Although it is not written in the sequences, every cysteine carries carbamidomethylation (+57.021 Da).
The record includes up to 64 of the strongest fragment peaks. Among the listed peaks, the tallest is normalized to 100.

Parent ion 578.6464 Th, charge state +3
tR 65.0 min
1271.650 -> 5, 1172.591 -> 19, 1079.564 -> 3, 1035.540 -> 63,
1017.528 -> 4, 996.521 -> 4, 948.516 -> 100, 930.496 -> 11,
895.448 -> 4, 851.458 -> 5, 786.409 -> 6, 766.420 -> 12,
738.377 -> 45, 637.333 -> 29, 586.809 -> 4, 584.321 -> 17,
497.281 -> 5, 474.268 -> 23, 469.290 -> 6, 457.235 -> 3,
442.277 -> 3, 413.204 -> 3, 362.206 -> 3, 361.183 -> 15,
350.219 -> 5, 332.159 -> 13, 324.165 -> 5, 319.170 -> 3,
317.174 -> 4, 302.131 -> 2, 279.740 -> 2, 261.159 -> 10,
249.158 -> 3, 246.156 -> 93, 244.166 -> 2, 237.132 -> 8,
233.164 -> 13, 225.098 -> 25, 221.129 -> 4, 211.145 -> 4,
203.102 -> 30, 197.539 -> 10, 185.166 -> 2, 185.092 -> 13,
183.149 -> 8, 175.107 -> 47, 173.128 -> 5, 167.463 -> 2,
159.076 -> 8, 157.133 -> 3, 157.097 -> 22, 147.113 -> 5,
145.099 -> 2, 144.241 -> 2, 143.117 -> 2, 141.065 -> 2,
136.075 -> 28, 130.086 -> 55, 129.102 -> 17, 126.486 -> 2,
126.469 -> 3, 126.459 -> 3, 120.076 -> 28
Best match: TTFLVHSPLTYLDAR (firm, 99%)
Mods: none; Chemical formula: C80H124N20O23; Calculated mass: 1732.9148 Da; Share of listed intensity explained: 72%; Bonds covered: 11 of 14; Protein match: Uncharacterized protein (SMACR_07132, A0A8S8ZXZ3); Organism: Sordaria macrospora; Neutral mass: 1732.917 Da; Order taken from the database: F3-L4, A14-R15
Identified fragments: immonium Y 136.075; a2 175.107; PL-CO internal 183.149; b2-H2O 185.092; b2 203.102; PL internal 211.145; HS internal 225.098; FL-CO internal 233.164; y2 246.156; FL internal 261.159; y5++ 319.170; VHS internal 324.165; b3-H2O 332.159; LVH internal 350.219; y3 361.183; TFL internal 362.206; y4-NH3 457.235; y4 474.268; y10++ 586.809; y5 637.333; y6 738.377; y13++ 766.420; b7 786.409; y7 851.458; y8-H2O 930.496; y8 948.516; y9-H2O 1017.528; y9 1035.540; y10 1172.591; y11 1271.650

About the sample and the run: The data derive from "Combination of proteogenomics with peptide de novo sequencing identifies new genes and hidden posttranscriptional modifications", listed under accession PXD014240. Taxon: Sordaria macrospora. The proteins had been digested by trypsin.